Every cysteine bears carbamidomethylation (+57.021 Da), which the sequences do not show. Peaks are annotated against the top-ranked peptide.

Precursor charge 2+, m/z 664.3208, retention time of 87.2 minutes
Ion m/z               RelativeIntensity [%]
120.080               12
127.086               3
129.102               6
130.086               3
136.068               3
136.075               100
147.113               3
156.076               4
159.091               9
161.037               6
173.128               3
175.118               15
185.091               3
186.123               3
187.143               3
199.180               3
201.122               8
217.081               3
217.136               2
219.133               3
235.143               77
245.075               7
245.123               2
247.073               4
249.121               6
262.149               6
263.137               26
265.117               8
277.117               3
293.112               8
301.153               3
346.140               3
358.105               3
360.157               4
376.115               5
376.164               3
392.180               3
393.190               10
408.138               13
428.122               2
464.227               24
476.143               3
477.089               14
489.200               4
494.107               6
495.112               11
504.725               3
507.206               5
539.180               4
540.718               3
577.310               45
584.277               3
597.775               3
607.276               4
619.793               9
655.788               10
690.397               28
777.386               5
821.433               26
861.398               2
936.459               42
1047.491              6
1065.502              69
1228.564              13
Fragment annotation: 175.118: y1 | 262.149: y2 | 393.190: y3 | 464.227: y4 | 577.310: y5 | 690.397: y6 | 821.433: y7 | 936.459: y8 | 1065.502: y9 | 1228.564: y10 | 263.137: b2 | 392.180: b3 | 507.206: b4 | 245.123: y2-17 | 376.164: y3-17 | 1047.491: y9-18 | 489.200: b4-18 | 235.143: a2 | 217.081: int ED-28 | 245.075: int ED | 247.073: int DM | 265.117: int YE-28 | 293.112: int YE | 358.105: int EDM-18 | 360.157: int DMI | 376.115: int EDM | 408.138: int YED | 539.180: int YEDM | 136.075: imm Y
ID: VYEDMILAMSR 0.99
Mods: none | Calculated mass: 1326.6312 Da | Mass error: -3.1 ppm | Explained intensity: 77% | Organism: Mus musculus | Precursor neutral mass: 1326.627 Da

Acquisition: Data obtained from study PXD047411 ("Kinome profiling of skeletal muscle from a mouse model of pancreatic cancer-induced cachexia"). Biological source: Mus musculus. The sample: strain: C57BL/6J; material: quadriceps muscle; extract: multiplexed kinase inhibitor bead enrichment. The sample was digested using trypsin. Measured on Q Exactive HF (HCD).